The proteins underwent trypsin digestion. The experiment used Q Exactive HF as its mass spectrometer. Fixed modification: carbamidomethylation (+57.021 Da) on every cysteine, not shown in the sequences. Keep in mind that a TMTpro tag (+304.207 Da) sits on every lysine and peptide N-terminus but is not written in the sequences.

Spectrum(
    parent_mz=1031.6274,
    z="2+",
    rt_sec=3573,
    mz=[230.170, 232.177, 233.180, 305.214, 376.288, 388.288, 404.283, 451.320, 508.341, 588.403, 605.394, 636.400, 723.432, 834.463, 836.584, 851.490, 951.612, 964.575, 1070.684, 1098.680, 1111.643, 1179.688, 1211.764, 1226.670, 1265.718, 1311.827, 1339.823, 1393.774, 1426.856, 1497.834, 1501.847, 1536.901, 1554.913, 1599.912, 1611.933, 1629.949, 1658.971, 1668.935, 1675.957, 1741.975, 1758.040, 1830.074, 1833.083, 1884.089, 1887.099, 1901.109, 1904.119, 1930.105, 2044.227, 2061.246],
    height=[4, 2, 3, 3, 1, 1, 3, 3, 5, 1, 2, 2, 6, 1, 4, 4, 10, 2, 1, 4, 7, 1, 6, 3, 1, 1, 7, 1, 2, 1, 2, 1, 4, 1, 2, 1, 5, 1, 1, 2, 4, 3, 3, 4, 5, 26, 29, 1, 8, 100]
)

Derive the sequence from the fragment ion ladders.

From precursor m/z 1031.6274 and charge 2+, the neutral mass comes to 2061.240 Da.

y series read C-terminus first; origin at water plus a proton (19.018):
y1 451.320: +432.302 = K(+304.21)
y2 508.341: +57.021 = G
y3 636.400: +128.059 = Q
y4 723.432: +87.032 = S
y5 851.490: +128.058 = Q
y6 964.575: +113.085 = L/I
y7 1111.643: +147.068 = F
y8 1226.670: +115.027 = D
y9 1658.971: +432.301 = K(+304.21)
Taking the last y ion from MH+ leaves 403.28 = V with the terminal +304.21

b series from the N-terminal end, starting value H+ (1.007):
b1 404.283: +403.276 = V with the terminal +304.21
b2 836.584: +432.301 = K(+304.21)
b3 951.612: +115.028 = D
b4 1098.680: +147.068 = F
b5 1211.764: +113.084 = L/I
b6 1339.823: +128.059 = Q
b7 1426.856: +87.033 = S
b8 1554.913: +128.057 = Q
b9 1611.933: +57.020 = G
Subtract the last b ion from the whole peptide (MH+, less water): 432.30 = K(+304.21)

Calculated mass 2061.240 Da; matched peptide VKDFLQSQGK. The steps do not tell L from I, so the letters chosen there are not shown by the ladders.

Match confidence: confident, 99%
Identified fragments:
951.612,b3
1111.643,y7
1339.823,b6
723.432,y4
1211.764,b5
1658.971,y9
508.341,y2
1098.680,b4
836.584,b2
851.490,y5
1554.913,b8
1226.670,y8
404.283,b1
305.214,whole tag
451.320,y1
964.575,y6
636.400,y3
1426.856,b7
1611.933,b9
376.288,a1
1311.827,a6
1070.684,a4
834.463,y5-NH3
1536.901,b8-H2O